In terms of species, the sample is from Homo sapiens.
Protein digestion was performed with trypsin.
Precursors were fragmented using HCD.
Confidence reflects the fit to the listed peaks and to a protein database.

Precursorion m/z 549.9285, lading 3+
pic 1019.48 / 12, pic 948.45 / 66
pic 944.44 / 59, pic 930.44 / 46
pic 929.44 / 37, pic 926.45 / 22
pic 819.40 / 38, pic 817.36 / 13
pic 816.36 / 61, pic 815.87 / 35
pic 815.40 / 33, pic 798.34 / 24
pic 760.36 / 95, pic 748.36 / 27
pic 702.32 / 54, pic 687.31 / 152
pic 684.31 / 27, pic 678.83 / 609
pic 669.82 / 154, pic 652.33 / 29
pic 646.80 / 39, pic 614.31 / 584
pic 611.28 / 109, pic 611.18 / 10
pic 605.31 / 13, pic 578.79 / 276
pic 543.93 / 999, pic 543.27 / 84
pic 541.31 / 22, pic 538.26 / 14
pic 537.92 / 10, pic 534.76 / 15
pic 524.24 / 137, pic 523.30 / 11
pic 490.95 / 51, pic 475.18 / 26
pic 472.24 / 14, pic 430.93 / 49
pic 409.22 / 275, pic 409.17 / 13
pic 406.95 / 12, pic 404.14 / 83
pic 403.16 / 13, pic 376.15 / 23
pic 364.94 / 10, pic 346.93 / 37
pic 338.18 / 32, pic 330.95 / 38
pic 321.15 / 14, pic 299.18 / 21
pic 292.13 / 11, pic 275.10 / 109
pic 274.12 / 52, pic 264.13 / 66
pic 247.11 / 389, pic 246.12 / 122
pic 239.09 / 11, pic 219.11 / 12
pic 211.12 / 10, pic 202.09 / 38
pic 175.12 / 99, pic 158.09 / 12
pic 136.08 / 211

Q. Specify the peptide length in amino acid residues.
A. It has 13 residues.

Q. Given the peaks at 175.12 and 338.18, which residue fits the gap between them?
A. It works out to 163.06, which fits tyrosine (Y) (residue mass 163.06).

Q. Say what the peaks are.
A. [(543.93, "precursor-H2O³⁺"), (678.83, "y11²⁺"), (614.31, "y10²⁺"), (578.79, "y9²⁺"), (409.22, "y3"), (136.08, "imm Y"), (669.82, "y11-H2O²⁺"), (687.31, "y5"), (524.24, "y4"), (611.28, "b10-H2O²⁺"), (275.10, "b2-NH3"), (175.12, "y1"), (760.36, "y12²⁺"), (543.27, "y8²⁺"), (404.14, "b3-NH3"), (264.13, "a2"), (944.44, "b8-NH3"), (702.32, "b6-NH3"), (274.12, "b2-H2O"), (646.80, "b11-H2O²⁺"), (929.44, "y7"), (815.40, "b7-NH3"), (338.18, "y2"), (475.18, "b4-NH3"), (798.34, "y6-H2O"), (299.18, "int AAR"), (534.76, "y8-NH3²⁺"), (472.24, "b8-H2O²⁺"), (321.15, "y2-NH3"), (605.31, "y10-H2O²⁺"), (403.16, "b3-H2O"), (158.09, "y1-NH3"), (292.13, "b2")]

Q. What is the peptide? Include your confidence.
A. QYEAARLEYDAYR 99%

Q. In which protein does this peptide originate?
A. Arfaptin-2 (ARFIP2, P53365), residues 227 to 239.

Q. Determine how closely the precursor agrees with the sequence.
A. The m/z calculates to 549.9302, so the error is -3.2 ppm.

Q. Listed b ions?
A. b2.

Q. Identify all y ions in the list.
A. y1, y2, y3, y4, y5, y7, y8, y9, y10, y11 and y12.